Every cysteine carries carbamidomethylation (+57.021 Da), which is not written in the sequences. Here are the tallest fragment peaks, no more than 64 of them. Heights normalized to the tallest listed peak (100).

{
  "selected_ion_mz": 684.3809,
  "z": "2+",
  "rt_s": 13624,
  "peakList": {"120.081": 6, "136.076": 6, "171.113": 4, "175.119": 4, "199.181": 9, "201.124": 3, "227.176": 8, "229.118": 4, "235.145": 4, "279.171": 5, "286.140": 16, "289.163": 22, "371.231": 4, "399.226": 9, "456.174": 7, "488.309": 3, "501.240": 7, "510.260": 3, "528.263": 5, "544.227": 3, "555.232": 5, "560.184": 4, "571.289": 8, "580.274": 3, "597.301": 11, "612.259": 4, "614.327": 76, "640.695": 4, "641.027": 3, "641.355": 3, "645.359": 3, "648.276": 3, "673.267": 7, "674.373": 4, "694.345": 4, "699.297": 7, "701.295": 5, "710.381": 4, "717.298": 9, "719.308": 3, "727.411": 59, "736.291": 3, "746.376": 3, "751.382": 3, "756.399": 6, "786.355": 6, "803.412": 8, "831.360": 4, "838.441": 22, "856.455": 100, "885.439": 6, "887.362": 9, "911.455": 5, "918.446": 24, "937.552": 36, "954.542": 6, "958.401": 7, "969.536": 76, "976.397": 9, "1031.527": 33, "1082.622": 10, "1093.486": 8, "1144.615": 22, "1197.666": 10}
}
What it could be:
1. GLDLLELPIDNR (secure, 99%)
Mods: none
Elemental formula: C60H102N16O20
Share of listed intensity explained: 57%
Bonds covered: 8 of 11
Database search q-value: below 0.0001
Observed mass: 1366.747 Da
Order not shown by the fragments: G1-L2, P8-D10
Explained peaks: 171.113 (b2+), 175.119 (y1+), 199.181 (internal-LL-CO), 201.124 (internal-LD-CO), 227.176 (internal-LL), 229.118 (internal-LD), 286.140 (b3+), 289.163 (y2+), 371.231 (a4+), 399.226 (b4+), 597.301 (y5-NH3+), 614.327 (y5+), 641.355 (b6+), 710.381 (y6-NH3+), 727.411 (y6+), 838.441 (y7-H2O+), 856.455 (y7+), 969.536 (y8+), 1082.622 (y9+)

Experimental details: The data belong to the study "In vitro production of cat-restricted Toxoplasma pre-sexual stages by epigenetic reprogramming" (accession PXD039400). Species in the dataset: Homo sapiens and Toxoplasma gondii RH. The sample: strain: RH AP2XII-1 mAID / AP2XI-2 mAID; material: infected human foreskin fibroblast cells; genotype: AP2XII-1 and AP2XI-2 conditional double knockdown (auxin-inducible degron); treatment: indole-3-acetic acid (AP2 depletion); time: 48 h; medium: DMEM with 10% fetal bovine serum. Digestion protease: trypsin. The mass spectrometer was Q Exactive HF.